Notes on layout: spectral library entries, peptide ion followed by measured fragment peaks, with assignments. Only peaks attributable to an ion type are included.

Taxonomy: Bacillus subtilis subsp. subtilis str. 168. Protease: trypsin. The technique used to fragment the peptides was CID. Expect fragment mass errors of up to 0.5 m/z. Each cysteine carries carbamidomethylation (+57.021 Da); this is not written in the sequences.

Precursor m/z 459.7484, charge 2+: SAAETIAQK
147.10 12 y1
158.99 19 b2
346.21 17 y3
359.15 16 b4
380.77 39 y7++
442.27 39 y4-NH3 or b5-H2O
450.91 96 parent-H2O++
555.20 28 b6-H2O
560.26 47 y5
561.31 11 y5 isotope
573.26 10 b6
689.37 34 y6
760.42 100 y7
761.53 13 y7 isotope
Conf.: 0.99